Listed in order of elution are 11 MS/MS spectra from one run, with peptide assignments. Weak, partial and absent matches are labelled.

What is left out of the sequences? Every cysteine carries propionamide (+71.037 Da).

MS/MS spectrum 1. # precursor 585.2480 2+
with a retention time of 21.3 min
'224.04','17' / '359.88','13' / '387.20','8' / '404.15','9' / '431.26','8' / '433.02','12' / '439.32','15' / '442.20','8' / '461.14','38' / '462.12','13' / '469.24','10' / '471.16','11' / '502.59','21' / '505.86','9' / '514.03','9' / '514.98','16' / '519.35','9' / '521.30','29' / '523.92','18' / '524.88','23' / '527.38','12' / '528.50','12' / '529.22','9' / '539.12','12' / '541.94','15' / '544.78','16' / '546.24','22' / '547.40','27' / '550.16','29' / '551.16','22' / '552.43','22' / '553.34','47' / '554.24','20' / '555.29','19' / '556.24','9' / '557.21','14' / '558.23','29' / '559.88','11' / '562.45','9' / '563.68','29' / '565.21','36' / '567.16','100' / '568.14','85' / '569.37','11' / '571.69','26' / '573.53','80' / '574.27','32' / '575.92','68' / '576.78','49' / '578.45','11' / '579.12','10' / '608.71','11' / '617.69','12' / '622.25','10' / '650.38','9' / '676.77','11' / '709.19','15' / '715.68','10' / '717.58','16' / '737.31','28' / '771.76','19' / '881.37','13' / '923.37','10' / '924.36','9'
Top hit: MDGEYLGN(+0.98)NR
Conf.: 65%
Not ruled out: MDGEYLGNN(+0.98)R 35%
Protein: Msx2-interacting protein (Spen, Q62504) | Organism: Mus musculus | Neutral mass: 1168.481 Da
What each peak is, taking the likeliest candidate: y3+ at 404.15; b4+ at 433.02; y4+ at 461.14; y4+ isotope at 462.12; y5+ at 574.27; precursor-H2O++ at 575.92; b6+ at 709.19; y6+ at 737.31; b8+ at 881.37; y8+ at 923.37

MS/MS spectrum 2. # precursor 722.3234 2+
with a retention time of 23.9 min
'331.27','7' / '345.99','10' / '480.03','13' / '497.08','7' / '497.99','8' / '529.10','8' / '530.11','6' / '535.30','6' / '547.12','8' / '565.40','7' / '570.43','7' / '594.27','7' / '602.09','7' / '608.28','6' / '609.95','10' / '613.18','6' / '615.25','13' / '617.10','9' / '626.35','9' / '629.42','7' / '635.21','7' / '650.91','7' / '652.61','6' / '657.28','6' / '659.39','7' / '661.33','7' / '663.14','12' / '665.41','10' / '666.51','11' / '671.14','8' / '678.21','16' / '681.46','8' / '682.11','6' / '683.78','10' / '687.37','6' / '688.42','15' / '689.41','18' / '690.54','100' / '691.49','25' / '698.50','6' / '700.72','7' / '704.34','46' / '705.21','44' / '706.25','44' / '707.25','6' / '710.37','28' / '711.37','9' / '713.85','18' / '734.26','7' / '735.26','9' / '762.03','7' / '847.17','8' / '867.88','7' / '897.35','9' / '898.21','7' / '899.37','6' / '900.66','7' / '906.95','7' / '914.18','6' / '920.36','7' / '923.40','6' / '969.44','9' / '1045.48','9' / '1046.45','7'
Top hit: none found
Neutral mass: 1442.632 Da

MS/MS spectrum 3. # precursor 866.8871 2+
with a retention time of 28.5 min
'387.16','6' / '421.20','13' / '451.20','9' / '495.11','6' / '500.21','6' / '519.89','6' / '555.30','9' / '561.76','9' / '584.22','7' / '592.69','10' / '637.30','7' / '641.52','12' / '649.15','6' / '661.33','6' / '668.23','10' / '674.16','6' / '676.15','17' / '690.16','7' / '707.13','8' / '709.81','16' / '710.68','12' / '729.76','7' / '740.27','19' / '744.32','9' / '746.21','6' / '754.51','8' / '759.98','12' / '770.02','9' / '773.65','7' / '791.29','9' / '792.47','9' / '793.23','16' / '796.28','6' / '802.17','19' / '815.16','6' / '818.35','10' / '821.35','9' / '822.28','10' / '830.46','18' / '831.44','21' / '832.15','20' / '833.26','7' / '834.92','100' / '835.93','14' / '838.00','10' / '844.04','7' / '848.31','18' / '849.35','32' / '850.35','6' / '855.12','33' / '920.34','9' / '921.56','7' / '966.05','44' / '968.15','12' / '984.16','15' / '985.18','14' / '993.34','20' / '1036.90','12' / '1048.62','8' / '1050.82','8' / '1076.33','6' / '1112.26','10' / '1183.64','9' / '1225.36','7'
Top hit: FCEVAKEN(+0.98)GM(+15.99)DVFR
Conf.: 99%
Not ruled out: none close
Chemical formula: C74H113N19O25S2 | Cleavages seen: 8 of 13 | Neutral mass: 1731.760 Da | Residues whose order the peaks leave open: C2-E3, G9-D11, V12-R14
What each peak is: y3+ at 421.20; b3+ at 451.20; y6+ at 740.27; y13++ at 793.23; y7+ at 855.12; y8+ at 984.16; b8+ at 993.34; y9+ at 1112.26; y10+ at 1183.64

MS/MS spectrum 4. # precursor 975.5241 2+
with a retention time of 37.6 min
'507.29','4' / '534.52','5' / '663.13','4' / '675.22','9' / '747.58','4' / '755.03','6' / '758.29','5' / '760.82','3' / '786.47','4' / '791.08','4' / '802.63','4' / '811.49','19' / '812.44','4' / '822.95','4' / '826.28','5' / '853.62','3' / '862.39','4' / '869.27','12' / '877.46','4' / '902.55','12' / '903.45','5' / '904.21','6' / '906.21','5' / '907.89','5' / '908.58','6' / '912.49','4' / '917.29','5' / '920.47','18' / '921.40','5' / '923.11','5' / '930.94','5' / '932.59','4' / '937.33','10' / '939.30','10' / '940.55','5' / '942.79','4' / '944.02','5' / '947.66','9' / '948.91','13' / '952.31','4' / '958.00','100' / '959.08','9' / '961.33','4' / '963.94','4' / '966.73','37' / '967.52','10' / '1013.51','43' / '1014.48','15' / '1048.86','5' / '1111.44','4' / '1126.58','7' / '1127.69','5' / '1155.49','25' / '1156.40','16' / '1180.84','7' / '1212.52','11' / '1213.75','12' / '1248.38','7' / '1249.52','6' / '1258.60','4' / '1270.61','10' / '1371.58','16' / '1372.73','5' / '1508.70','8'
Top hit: QAELHTGSLPQIQSTALR
Conf.: 90%
Not ruled out: none close
Chemical formula: C83H140N26O28 | Cleavages seen: 8 of 17 | Protein: Acetyl-CoA carboxylase 1 (Acaca, Q5SWU9) | Organism: Mus musculus | Neutral mass: 1949.034 Da | Termini: one end was not made by the enzyme | Residues whose order the peaks leave open: Q1-E3, P10-I12, Q13-R18
What each peak is: y9++ at 507.29; b6-NH3+ at 663.13; y6+ at 675.22; y15++ at 811.49; y17-H2O++ at 902.55; b9-NH3+ at 920.47; b9-NH3+ isotope at 921.40; b9+ at 937.33; precursor-H2O++ at 966.73; y9+ at 1013.51; y9+ isotope at 1014.48; y10+ at 1126.58; y10+ isotope at 1127.69; y11+ at 1213.75; b12-NH3+ at 1258.60; y12+ at 1270.61; y13+ at 1371.58; y13+ isotope at 1372.73; y14+ at 1508.70

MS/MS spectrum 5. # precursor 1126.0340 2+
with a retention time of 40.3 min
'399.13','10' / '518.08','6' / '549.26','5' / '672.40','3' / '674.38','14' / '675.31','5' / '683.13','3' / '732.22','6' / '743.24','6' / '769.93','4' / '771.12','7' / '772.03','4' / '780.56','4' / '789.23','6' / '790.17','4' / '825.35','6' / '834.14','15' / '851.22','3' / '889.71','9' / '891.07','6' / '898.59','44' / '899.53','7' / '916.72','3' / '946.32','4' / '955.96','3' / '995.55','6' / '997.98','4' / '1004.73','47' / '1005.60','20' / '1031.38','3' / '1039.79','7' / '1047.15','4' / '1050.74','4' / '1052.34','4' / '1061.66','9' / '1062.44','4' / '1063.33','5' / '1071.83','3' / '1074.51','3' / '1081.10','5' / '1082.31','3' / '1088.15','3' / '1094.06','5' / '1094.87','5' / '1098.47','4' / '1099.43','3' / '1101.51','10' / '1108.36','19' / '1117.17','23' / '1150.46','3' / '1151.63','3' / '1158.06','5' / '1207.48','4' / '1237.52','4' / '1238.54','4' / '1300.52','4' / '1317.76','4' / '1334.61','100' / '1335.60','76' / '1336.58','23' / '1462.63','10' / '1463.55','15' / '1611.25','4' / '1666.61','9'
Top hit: ENPDEGFKPSSGTVQELNFR
Conf.: 99%
Not ruled out: none close
Chemical formula: C97H147N27O35 | Cleavages seen: 11 of 19 | Neutral mass: 2250.053 Da | Termini: one end was not made by the enzyme | Residues whose order the peaks leave open: G6-F7, G12-E16, L17-R20
What each peak is: y4+ at 549.26; b7-H2O+ at 771.12; b7-H2O+ isotope at 772.03; y15++ at 834.14; y16++ at 898.59; y17++ at 955.96; y18++ at 1004.73; y19++ at 1061.66; y9+ at 1063.33; b10+ at 1101.51; precursor-H2O++ at 1117.17; y10+ at 1150.46; y11+ at 1237.52; y11+ isotope at 1238.54; y12+ at 1334.61; y12+ isotope at 1335.60; y13+ at 1462.63; y15+ at 1666.61

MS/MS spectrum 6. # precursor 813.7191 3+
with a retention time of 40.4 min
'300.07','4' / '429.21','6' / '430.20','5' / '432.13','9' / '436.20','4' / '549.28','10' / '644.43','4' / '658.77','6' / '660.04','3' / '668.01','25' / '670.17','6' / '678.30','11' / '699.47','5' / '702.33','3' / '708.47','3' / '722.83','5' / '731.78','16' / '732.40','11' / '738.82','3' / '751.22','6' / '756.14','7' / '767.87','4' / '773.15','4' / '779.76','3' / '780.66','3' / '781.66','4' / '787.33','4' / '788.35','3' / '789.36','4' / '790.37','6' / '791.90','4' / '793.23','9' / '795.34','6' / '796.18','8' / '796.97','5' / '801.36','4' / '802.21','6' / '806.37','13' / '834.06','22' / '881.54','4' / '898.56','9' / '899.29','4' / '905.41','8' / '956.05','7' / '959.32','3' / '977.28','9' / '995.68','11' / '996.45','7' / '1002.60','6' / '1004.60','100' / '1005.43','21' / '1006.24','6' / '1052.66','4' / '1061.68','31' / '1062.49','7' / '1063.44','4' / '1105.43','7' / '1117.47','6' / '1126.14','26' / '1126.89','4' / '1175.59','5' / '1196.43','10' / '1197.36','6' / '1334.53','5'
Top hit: TSENPDEGFKPSSGTVQELNFR
Conf.: 99%
Not ruled out: none close
Chemical formula: C104H159N29O39 | Cleavages seen: 13 of 21 | Neutral mass: 2438.135 Da | Termini: one end was not made by the enzyme | Residues whose order the peaks leave open: T1-S2, G8-F9, P11-T15, N20-R22
What each peak is: b3-H2O+ at 300.07; b4+ at 432.13; y3+ at 436.20; y4+ at 549.28; y12++ at 668.01; y5+ at 678.30; y13++ at 731.78; b15++ at 767.87; y6-NH3+ at 789.36; y6+ at 806.37; y15++ at 834.06; b17++ at 881.54; y16++ at 898.56; y7+ at 905.41; y17++ at 956.05; b9-H2O+ at 959.32; b9+ at 977.28; y18-H2O++ at 995.68; b19++ at 1002.60; y18++ at 1004.60; y19++ at 1061.68; b10+ at 1105.43; y20++ at 1126.14

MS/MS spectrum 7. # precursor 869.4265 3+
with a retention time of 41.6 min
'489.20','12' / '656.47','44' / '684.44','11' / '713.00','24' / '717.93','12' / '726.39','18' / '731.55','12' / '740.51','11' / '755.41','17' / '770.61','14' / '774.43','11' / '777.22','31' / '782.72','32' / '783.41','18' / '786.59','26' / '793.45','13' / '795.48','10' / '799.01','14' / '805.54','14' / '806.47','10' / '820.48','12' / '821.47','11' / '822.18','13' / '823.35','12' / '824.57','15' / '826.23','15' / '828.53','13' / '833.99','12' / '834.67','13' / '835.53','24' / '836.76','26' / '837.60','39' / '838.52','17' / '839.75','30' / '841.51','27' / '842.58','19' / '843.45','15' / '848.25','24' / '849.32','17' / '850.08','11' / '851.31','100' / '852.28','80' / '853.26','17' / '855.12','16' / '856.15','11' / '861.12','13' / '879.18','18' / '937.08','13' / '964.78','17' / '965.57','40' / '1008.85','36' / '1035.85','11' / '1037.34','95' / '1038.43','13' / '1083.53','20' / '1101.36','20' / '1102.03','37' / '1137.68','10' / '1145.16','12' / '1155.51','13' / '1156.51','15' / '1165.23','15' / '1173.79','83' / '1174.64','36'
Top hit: FLGSEGSGN(+0.98)GQFLRPQGVAVDQEGR
Conf.: 85%
Not ruled out: FLGSEGSGNGQ(+0.98)FLRPQGVAVDQEGR 10%
Chemical formula: C111H172N34O39 | Cleavages seen: 12 of 24 | Protein: E3 ubiquitin-protein ligase TRIM71 (Trim71, Q1PSW8) | Organism: Mus musculus | Neutral mass: 2605.258 Da | Residues whose order the peaks leave open: F1-L2, S7-N9, G10-Q11, P15-V18, A19-D21, Q22-R25
What each peak is, taking the likeliest candidate: y4+ at 489.20; y12++ at 656.47; y13++ at 713.00; b14++ at 726.39; y7+ at 774.43; y23+++ at 782.72; y14++ at 786.59; y16++ at 879.18; y19++ at 1008.85; y20++ at 1037.34; y21++ at 1102.03; y22++ at 1145.16; y11+ at 1155.51; y23++ at 1173.79

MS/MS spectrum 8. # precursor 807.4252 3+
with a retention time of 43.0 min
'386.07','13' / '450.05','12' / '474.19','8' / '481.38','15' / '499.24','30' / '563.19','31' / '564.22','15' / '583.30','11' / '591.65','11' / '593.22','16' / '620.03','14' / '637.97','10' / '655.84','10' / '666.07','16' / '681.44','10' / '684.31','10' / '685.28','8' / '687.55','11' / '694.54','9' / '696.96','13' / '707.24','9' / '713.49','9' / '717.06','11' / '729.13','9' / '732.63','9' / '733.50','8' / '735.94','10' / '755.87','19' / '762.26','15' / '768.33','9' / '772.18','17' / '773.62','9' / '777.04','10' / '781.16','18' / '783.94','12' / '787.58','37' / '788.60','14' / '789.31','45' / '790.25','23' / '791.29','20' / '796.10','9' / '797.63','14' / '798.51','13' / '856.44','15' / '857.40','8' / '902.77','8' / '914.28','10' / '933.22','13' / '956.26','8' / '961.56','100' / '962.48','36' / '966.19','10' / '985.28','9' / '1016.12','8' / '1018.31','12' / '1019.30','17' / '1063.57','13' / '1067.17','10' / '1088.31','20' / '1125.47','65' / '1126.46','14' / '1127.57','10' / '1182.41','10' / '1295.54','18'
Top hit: AGEKIPLSQEEIPLQGHAFEAR
Conf.: 99%
Not ruled out: none close
Chemical formula: C107H170N30O34 | Cleavages seen: 9 of 21 | Protein: Methylcrotonoyl-CoA carboxylase subunit alpha, mitochondrial (Mccc1, Q99MR8) | Organism: Mus musculus | Neutral mass: 2419.254 Da | Termini: one end was not made by the enzyme | Residues whose order the peaks leave open: A1-K4, P6-L7, S8-E10, L14-H17, A18-E20, A21-R22
What each peak is: b4+ at 386.07; b5+ at 499.24; y10++ at 563.19; b11++ at 591.65; y5+ at 593.22; y11++ at 620.03; y12++ at 684.31; b13++ at 696.96; y15++ at 856.44; y17++ at 961.56; y18++ at 1018.31; b20++ at 1088.31; y10+ at 1125.47; y10+ isotope at 1126.46; b12+ at 1295.54

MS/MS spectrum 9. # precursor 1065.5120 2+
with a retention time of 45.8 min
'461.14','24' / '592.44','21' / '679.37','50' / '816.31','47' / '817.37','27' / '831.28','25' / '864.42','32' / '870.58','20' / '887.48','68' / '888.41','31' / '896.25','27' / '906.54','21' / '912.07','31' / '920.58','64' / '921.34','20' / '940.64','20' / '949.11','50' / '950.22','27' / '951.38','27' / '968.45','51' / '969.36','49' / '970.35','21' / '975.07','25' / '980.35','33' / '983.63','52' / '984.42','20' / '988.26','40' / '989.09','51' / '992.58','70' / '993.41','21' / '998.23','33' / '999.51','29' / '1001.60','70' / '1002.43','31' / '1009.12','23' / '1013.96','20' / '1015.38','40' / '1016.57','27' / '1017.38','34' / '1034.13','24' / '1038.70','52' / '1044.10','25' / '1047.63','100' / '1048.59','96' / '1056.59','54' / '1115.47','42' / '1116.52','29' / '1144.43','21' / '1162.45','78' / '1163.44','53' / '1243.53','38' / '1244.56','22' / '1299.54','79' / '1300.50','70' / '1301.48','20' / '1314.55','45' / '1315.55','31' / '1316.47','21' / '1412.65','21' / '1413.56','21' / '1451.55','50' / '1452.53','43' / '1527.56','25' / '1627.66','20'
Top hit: PGGQYTNLHFQAHSMGLGSK
Conf.: 99%
Not ruled out: none close
Chemical formula: C93H140N28O28S | Cleavages seen: 14 of 19 | Neutral mass: 2129.009 Da | Termini: one end was not made by the enzyme | Residues whose order the peaks leave open: G2-Y5, T6-N7, G16-L17
What each peak is: y5+ at 461.14; y6+ at 592.44; y7+ at 679.37; y8+ at 816.31; y8+ isotope at 817.37; b8+ at 831.28; y9+ at 887.48; y9+ isotope at 888.41; b17++ at 920.58; b18++ at 949.11; b9+ at 968.45; b19++ at 992.58; y10+ at 1015.38; y10+ isotope at 1016.57; y19++ at 1017.38; precursor-H2O++ at 1056.59; b10+ at 1115.47; b10+ isotope at 1116.52; y11-H2O+ at 1144.43; y11+ at 1162.45; y11+ isotope at 1163.44; b11+ at 1243.53; b11+ isotope at 1244.56; y12+ at 1299.54; y12+ isotope at 1300.50; b12+ at 1314.55; b12+ isotope at 1315.55; y13+ at 1412.65; y13+ isotope at 1413.56; b13+ at 1451.55; b13+ isotope at 1452.53; y15+ at 1627.66

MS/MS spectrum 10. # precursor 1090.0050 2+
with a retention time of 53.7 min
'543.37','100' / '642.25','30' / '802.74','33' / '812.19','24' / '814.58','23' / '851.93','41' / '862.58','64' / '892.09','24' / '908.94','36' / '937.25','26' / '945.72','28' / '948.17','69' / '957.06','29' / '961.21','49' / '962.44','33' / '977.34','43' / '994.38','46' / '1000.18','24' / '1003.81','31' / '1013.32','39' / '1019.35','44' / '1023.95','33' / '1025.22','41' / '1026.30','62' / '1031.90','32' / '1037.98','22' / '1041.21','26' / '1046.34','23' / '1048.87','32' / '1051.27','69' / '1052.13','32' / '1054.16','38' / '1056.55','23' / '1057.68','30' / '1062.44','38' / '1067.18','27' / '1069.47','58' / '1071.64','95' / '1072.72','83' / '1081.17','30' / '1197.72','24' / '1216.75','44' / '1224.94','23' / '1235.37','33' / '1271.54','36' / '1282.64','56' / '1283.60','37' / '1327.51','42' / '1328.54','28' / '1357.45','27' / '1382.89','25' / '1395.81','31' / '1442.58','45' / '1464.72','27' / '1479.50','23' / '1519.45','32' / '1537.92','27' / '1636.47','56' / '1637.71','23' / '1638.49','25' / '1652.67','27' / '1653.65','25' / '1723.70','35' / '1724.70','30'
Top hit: PWGDAPIDFENSAHVPCPR
Conf.: 99%
Not ruled out: none close
Chemical formula: C97H139N27O29S | Cleavages seen: 9 of 18 | Protein: Acetyl-CoA carboxylase 1 (Acaca, Q5SWU9) | Organism: Mus musculus | Neutral mass: 2177.995 Da | Termini: one end was not made by the enzyme | Residues whose order the peaks leave open: W2-D4, P6-I7, F9-E10, S12-H14, P16-R19
What each peak is: y5+ at 642.25; y15++ at 862.58; y8+ at 937.25; y18++ at 1041.21; y9+ at 1051.27; y9+ isotope at 1052.13; precursor-H2O++ at 1081.17; y11+ at 1327.51; y11+ isotope at 1328.54; y12+ at 1442.58; b15+ at 1636.47; y14+ at 1652.67; y14+ isotope at 1653.65; y15+ at 1723.70; y15+ isotope at 1724.70

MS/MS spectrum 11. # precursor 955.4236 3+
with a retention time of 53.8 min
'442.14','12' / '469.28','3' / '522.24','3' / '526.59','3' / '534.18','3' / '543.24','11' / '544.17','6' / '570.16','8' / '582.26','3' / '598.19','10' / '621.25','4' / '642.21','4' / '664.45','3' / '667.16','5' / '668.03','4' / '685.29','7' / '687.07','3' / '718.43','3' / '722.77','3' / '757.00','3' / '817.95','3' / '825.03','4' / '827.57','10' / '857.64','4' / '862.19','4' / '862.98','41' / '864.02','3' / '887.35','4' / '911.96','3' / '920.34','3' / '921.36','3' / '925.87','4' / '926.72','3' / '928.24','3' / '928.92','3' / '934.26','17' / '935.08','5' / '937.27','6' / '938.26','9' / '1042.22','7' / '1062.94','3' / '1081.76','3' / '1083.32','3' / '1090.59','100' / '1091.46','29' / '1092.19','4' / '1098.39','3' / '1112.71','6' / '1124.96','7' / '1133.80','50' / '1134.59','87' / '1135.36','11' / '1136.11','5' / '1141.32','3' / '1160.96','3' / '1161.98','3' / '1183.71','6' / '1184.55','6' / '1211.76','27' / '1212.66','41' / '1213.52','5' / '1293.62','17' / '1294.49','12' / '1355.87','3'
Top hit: M(+15.99)MYGVSPWGDAPIDFEN(+0.98)SAHVPCPR
Conf.: 50%
Not ruled out: MM(+15.99)YGVSPWGDAPIDFEN(+0.98)SAHVPCPR 40%
Protein: Acetyl-CoA carboxylase 1 (Acaca, Q5SWU9) | Organism: Mus musculus | Neutral mass: 2863.249 Da
What each peak is, taking the likeliest candidate: b3+ at 442.14; y4+ at 543.24; b5+ at 598.19; b6+ at 685.29; y14++ at 827.57; y15++ at 862.98; y19++ at 1090.59; y20++ at 1133.80; y21++ at 1183.71; y22++ at 1211.76; y23++ at 1293.62

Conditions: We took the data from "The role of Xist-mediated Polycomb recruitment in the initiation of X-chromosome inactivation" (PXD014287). In terms of species, the sample is from Mus musculus. The sample: strain: male embryonic stem cells, Xist-TetOP; material: differentiating embryonic stem cells; treatment: doxycycline (Xist induction); dose: 1.5 µg/ml; time: day 3 of differentiation; medium: LIF withdrawal differentiation medium (DMEM, 10% FBS); extract: Xist ChIRP pull-down, SDS-PAGE separated. Cleavage enzyme: trypsin. Instrument | LTQ Orbitrap Velos. The fragment scans are low resolution (about ±0.5 m/z).